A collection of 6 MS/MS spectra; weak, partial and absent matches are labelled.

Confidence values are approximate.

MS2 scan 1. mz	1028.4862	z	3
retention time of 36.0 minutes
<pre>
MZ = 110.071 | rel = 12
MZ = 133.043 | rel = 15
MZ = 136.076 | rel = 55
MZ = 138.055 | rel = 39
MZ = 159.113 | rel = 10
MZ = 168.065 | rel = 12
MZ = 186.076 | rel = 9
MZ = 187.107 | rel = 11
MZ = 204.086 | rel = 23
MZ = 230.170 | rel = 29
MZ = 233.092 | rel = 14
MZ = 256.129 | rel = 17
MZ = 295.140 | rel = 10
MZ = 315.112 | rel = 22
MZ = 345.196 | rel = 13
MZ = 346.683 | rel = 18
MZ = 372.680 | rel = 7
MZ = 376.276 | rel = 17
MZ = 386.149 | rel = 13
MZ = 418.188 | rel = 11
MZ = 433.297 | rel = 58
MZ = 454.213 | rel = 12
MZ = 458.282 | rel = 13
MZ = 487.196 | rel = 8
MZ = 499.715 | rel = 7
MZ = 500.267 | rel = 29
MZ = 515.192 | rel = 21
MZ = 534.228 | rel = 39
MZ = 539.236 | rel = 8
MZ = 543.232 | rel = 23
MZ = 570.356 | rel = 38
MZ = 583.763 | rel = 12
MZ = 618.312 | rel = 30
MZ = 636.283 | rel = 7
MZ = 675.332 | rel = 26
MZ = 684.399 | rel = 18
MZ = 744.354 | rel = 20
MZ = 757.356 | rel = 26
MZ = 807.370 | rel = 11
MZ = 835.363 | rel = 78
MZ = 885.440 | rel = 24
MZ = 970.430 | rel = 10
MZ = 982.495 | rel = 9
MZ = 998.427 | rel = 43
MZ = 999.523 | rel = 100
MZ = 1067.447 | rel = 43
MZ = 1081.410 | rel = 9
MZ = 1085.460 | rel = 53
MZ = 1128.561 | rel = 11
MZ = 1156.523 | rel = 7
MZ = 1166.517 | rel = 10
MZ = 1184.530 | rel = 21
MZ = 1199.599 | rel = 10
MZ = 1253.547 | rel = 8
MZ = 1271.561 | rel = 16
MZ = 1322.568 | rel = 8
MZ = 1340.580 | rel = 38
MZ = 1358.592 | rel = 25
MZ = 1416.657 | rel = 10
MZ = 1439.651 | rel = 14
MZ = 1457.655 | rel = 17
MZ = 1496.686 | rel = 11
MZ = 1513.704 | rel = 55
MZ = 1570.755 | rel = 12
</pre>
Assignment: [+229.1629]-DLC[+57.0215]GC[+57.0215]YSVSSVLPGC[+57.0215]AEPW[+31.9898]NHGK[+229.1629]
Assignment confidence: 90%
Close rivals: none in contention
PTMs: a TMT 6/10/11-plex tag on the N-terminus, carbamidomethylation on C3, carbamidomethylation on C5, carbamidomethylation on C15, dioxidation on W19 and a TMT 6/10/11-plex tag on K23; Explained intensity: 77%; Backbone bonds with an ion: 20 of 22; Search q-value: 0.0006; Protein match: Immunoglobulin heavy constant alpha 1 (IGHA1, P01876); Taxon: Homo sapiens
Peak assignments:
H immonium	110.071
C(cam) immonium	133.043
Y immonium	136.076
int. SV-28	159.113
int. SV	187.107
intact tag	230.170
int. PGC[+57.0215]	315.112
b1	345.196
y1	376.276
int. PGC[+57.0215]A	386.149
y2	433.297
b2	458.282
y6^2+	500.267
int. PGC[+57.0215]AE	515.192
y3	570.356
b3	618.312
b4	675.332
y4	684.399
y11^2+	757.356
a5	807.370
b5	835.363
y5-17	885.440
a6	970.430
y6-17	982.495
b6	998.427
y6	999.523
b7-18	1067.447
b7	1085.460
y7	1128.561
b8-18	1166.517
b8	1184.530
y8	1199.599
b9-18	1253.547
b9	1271.561
b10-18	1340.580
b10	1358.592
y10	1416.657
b11-18	1439.651
b11	1457.655
y11-17	1496.686
y11	1513.704
b12	1570.755

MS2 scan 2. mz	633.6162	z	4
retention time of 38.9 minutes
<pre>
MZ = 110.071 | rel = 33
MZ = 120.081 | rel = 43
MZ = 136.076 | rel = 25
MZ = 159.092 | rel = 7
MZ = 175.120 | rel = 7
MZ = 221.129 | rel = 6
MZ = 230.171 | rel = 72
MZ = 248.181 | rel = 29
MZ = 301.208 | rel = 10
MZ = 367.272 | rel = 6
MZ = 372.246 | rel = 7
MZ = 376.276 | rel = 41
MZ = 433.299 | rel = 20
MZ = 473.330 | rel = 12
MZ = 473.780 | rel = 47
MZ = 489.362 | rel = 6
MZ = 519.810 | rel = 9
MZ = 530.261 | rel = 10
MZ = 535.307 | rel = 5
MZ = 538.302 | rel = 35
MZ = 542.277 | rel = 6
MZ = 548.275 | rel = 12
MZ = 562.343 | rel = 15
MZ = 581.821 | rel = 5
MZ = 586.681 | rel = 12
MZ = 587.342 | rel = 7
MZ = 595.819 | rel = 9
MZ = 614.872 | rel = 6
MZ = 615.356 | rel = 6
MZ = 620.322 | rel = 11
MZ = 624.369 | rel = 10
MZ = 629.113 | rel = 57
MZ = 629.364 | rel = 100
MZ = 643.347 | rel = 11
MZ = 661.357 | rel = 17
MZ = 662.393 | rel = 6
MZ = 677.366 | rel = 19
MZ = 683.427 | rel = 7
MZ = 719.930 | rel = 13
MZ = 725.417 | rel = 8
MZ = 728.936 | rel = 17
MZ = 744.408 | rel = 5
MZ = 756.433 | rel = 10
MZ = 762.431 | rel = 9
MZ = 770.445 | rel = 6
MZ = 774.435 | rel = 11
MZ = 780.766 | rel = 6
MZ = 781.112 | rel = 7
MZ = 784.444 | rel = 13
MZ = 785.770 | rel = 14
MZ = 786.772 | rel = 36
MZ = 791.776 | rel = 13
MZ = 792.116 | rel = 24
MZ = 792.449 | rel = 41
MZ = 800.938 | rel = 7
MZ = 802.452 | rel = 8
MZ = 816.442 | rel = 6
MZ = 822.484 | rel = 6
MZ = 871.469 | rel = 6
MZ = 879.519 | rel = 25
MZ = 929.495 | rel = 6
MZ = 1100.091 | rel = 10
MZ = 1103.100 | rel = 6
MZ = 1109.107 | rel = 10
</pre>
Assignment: unidentified

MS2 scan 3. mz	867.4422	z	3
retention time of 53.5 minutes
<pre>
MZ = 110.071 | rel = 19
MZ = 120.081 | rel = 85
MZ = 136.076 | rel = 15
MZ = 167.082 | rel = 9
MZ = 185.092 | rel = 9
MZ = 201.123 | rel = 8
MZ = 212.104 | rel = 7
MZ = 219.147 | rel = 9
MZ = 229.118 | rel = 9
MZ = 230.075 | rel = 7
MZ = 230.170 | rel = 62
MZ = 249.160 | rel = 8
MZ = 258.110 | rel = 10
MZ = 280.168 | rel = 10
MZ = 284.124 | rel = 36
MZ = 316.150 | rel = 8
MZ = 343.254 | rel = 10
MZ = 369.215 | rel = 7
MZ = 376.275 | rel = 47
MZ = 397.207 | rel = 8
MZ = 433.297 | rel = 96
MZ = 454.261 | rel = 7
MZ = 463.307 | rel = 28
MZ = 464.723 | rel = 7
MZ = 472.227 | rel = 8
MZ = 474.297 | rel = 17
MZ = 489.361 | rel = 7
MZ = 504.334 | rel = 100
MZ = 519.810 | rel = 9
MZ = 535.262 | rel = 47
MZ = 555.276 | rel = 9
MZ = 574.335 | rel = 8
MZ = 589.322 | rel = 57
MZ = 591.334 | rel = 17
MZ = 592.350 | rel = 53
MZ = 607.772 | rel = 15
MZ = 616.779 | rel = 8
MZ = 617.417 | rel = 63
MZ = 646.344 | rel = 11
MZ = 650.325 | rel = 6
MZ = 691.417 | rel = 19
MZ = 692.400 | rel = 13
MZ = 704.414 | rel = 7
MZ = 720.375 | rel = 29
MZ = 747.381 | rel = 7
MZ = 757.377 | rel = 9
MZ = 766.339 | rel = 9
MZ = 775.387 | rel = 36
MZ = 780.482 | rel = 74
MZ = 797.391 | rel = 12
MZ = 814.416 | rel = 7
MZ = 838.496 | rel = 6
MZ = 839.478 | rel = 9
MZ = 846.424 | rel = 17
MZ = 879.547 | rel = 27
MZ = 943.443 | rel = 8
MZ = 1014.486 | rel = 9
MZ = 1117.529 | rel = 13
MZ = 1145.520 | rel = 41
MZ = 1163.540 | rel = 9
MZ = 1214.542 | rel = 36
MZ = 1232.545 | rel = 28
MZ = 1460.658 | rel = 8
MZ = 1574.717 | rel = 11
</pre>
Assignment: [+229.1629]-IMN[-17.0265]GEADAMSLDGGFVYIAGK[+229.1629]
Assignment confidence: 70%
Close rivals: none in contention
Peak assignments:
F immonium	120.081
Y immonium	136.076
int. SL	201.123
int. LD	229.118
int. DGG	230.075
intact tag	230.170
int. GEA	258.110
int. SLD	316.150
b1	343.254
y1	376.275
y2	433.297
b2	474.297
y3	504.334
y4	617.417
b5	757.377
y5	780.482
y6	879.547
b7	943.443
b8	1014.486
b9	1145.520
b10-18	1214.542
b10	1232.545
b12	1460.658
b14	1574.717

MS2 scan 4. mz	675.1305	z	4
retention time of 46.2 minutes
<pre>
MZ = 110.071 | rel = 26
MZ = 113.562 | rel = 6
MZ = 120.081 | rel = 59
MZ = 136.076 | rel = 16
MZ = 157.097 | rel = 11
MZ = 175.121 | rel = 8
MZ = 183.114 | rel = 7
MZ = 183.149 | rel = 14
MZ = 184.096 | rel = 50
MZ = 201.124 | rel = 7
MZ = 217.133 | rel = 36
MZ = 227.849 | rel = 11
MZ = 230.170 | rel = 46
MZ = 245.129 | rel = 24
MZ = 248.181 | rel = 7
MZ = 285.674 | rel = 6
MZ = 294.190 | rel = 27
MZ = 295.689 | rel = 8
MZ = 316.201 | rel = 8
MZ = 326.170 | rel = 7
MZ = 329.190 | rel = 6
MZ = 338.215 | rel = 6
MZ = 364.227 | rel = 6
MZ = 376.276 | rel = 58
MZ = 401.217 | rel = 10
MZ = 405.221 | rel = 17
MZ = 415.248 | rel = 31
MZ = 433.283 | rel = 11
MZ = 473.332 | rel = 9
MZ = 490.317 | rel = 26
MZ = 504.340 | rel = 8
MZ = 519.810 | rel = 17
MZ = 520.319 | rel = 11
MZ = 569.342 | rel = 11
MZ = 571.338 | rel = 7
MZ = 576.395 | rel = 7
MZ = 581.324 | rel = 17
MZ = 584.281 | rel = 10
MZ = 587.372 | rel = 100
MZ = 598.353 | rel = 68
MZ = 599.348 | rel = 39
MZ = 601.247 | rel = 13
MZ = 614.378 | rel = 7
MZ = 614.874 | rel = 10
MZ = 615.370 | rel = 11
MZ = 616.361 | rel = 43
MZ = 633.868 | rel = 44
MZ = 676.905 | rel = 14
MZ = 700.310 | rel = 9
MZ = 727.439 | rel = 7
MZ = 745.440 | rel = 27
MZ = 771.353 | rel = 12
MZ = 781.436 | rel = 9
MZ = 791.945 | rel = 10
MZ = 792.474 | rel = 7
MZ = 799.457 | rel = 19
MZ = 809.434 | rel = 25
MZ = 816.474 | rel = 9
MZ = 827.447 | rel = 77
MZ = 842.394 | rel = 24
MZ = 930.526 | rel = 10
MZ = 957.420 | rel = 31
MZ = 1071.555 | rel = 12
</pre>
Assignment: [+229.1629]-GQPSK[+100.0160]PFVGVLSAGINAASPNK[+229.1629]
Assignment confidence: 40%
Close rivals: none in contention
Peak assignments:
F immonium	120.081
int. VG	157.097
int. LS-18	183.114
int. LS	201.124
int. PF-28	217.133
intact tag	230.170
int. PF	245.129
y3-17^2+	285.674
y3^2+	294.190
int. K[+100.0160]P	326.170
y4-17^2+	329.190
y1	376.276
int. PFVG	401.217
b5-18^2+	405.221
b2	415.248
y2	490.317
b4-18	581.324
y3	587.372
y5-18	727.439
y5	745.440
b13^2+	799.457
b5-18	809.434
y6	816.474
b5	827.447
y7	930.526
b7	1071.555

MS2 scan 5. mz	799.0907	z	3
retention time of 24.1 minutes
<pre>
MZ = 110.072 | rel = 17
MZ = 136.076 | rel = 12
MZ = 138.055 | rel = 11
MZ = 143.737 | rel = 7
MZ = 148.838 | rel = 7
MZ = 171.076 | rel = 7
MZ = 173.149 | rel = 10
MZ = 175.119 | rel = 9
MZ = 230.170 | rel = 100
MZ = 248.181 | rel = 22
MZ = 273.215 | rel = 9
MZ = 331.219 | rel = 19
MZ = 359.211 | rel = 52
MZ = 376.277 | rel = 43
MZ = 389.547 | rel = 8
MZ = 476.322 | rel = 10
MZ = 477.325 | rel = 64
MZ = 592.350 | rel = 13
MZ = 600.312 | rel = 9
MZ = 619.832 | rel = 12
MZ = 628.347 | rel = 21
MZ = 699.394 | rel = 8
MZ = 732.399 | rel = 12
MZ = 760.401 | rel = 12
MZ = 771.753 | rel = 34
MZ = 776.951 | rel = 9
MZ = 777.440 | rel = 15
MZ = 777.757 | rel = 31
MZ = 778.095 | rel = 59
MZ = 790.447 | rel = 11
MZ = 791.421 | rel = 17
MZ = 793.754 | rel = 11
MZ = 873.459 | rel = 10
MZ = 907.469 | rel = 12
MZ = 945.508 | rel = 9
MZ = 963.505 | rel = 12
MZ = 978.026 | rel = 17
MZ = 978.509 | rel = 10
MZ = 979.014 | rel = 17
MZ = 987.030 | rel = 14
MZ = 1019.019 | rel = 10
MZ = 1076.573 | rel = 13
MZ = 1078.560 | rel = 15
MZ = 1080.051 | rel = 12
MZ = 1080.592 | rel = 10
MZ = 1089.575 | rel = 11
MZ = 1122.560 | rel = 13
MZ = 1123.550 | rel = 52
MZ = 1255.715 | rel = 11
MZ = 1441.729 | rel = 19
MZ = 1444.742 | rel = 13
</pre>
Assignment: [+229.1629]-EP[+15.9949]QVYTLPPSREEM[+15.9949]TK[+229.1629]
Assignment confidence: 25%
Close rivals: [+229.1629]-EP[+15.9949]QVYTLPP[+15.9949]SREEMTK[+229.1629], probability 10%; [+229.1629]-EP[+15.9949]QVYTLP[+15.9949]PSREEMTK[+229.1629], probability 5%
Same sequence; the site is what is uncertain.
Peak assignments (best match):
Y immonium	136.076
intact tag	230.170
a1	331.219
b1	359.211
y1	376.277
y2	477.325
b3	600.312
b4	699.394
precursor-64^3+	777.757
precursor-64^3+ isotope	778.095
b6	963.505
y15-64^2+	987.030
y15^2+	1019.019
b7	1076.573

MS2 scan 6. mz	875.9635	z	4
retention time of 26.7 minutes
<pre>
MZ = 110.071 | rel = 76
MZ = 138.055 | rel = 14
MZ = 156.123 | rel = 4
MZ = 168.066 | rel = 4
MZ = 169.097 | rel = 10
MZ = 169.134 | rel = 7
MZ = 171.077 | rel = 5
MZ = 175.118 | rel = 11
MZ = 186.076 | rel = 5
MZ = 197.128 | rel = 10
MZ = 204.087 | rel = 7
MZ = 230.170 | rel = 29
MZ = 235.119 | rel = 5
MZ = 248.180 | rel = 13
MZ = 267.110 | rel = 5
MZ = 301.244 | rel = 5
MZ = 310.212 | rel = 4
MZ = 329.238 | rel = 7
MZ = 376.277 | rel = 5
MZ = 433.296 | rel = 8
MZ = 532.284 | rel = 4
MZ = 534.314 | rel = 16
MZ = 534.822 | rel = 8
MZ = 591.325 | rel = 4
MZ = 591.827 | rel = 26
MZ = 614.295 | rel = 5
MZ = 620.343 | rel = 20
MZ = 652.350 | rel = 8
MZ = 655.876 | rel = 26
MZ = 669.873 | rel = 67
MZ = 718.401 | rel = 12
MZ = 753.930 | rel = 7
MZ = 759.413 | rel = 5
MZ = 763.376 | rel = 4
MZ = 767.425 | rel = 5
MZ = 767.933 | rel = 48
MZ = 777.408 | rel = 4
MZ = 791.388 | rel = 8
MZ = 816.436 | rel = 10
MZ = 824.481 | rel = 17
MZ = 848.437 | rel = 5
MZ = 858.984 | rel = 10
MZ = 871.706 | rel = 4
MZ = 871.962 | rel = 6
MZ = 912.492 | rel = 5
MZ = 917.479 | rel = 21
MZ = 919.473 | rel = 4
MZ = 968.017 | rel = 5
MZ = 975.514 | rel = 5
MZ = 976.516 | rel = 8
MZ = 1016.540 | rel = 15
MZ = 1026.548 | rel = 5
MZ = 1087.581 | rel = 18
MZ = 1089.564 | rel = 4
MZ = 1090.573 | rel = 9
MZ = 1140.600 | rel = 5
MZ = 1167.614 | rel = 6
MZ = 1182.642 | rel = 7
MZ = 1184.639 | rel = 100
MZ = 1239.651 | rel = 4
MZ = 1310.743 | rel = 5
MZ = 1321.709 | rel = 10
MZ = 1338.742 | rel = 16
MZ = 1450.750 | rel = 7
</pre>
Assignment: no peptide assigned

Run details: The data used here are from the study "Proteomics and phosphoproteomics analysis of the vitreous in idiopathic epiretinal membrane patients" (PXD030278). Sample from Homo sapiens. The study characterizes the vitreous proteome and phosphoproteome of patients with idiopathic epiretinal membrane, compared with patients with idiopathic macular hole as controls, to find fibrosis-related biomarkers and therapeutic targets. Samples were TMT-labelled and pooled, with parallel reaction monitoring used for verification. Sample details: material: vitreous humor. Cleavage enzyme: trypsin. Note that the data were acquired on Orbitrap Exploris 480 with HCD fragmentation.